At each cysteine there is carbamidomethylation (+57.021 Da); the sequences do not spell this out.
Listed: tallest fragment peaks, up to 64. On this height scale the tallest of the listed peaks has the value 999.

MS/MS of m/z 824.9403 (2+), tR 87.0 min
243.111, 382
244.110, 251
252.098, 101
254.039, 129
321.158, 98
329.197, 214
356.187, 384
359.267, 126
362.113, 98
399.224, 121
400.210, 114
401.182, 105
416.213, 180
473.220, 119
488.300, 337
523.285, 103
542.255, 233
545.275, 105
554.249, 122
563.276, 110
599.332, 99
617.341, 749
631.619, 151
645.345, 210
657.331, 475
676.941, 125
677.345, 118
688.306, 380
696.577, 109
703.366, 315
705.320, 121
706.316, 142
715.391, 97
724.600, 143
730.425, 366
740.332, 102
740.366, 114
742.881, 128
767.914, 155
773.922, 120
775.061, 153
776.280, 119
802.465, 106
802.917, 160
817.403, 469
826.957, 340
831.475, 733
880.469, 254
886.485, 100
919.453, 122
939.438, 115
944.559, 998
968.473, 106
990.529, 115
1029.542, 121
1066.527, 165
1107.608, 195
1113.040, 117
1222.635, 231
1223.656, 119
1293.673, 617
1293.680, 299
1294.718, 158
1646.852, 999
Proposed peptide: NAGIADYLTIEELVK, probability 0.99
Elemental formula: C74H121N17O25 | Explained intensity: 41% | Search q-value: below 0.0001 | Source protein: Alpha-L-fucosidase (FUCA2, F1N5H2) | Residues: 305-319 | Taxon: Bos taurus | Precursor neutral mass: 1647.866 Da
What each peak is:
243.111, 382 b3
244.110, 251 n/a
252.098, 101 n/a
254.039, 129 n/a
321.158, 98 n/a
329.197, 214 n/a
356.187, 384 b4
359.267, 126 y3
362.113, 98 n/a
399.224, 121 n/a
400.210, 114 n/a
401.182, 105 n/a
416.213, 180 n/a
473.220, 119 int(TIEE)
488.300, 337 y4
523.285, 103 n/a
542.255, 233 b6
545.275, 105 n/a
554.249, 122 n/a
563.276, 110 n/a
599.332, 99 y5-H2O
617.341, 749 y5
631.619, 151 n/a
645.345, 210 n/a
657.331, 475 n/a
676.941, 125 n/a
677.345, 118 n/a
688.306, 380 b7-NH3
696.577, 109 n/a
703.366, 315 n/a
705.320, 121 b7
706.316, 142 n/a
715.391, 97 n/a
724.600, 143 n/a
730.425, 366 y6
740.332, 102 n/a
740.366, 114 n/a
742.881, 128 n/a
767.914, 155 y14²⁺
773.922, 120 n/a
775.061, 153 n/a
776.280, 119 n/a
802.465, 106 n/a
802.917, 160 n/a
817.403, 469 n/a
826.957, 340 n/a
831.475, 733 y7
880.469, 254 n/a
886.485, 100 n/a
919.453, 122 b9
939.438, 115 n/a
944.559, 998 y8
968.473, 106 n/a
990.529, 115 n/a
1029.542, 121 n/a
1066.527, 165 n/a
1107.608, 195 y9
1113.040, 117 n/a
1222.635, 231 y10
1223.656, 119 n/a
1293.673, 617 n/a
1293.680, 299 y11
1294.718, 158 n/a
1646.852, 999 n/a

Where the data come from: Derived from Bos taurus. Sample details: strain: Holstein (donor dams); material: pooled embryos; setting: developed in vivo; time: blastocyst. Enzymatic digestion was performed using trypsin. Analysis was carried out on timsTOF Pro.